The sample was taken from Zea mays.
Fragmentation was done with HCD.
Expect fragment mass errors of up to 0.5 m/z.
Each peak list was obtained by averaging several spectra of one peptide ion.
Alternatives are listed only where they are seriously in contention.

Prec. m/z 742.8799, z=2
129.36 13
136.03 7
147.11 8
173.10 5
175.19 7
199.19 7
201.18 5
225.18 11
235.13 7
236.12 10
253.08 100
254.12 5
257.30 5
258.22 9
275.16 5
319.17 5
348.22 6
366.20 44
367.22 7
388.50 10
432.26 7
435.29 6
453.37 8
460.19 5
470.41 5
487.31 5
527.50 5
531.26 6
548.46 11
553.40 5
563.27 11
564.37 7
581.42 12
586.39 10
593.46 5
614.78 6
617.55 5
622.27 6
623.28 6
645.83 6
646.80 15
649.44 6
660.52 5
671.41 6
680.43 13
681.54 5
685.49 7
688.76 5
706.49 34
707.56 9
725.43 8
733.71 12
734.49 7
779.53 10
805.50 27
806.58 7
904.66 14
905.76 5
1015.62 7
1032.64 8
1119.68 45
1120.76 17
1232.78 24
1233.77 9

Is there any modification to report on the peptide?
Yes. On the peptide: carbamidomethylation on C10.

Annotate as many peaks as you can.
147.11: y1
225.18: a2
235.13: b2-H2O
253.08: b2
257.30: y2-H2O
258.22: y2-NH3
275.16: y2
348.22: b3-H2O
366.20: b3
367.22: b3 13C
388.50: y3
435.29: b4-H2O
453.37: b4
548.46: y4
553.40: a5
563.27: b5-H2O
581.42: b5
649.44: y5
680.43: b6
681.54: b6 13C
685.49: y12^2+
706.49: y6
707.56: y6 13C
779.53: b7
805.50: y7
806.58: y7 13C
904.66: y8
905.76: y8 13C
1015.62: y9-NH3
1032.64: y9
1119.68: y10
1120.76: y10 13C
1232.78: y11
1233.77: y11 13C

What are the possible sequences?
  DHISQVVGTC[Carbamidomethyl]LQK	very strong

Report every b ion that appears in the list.
b2, b3, b4, b5, b6 and b7.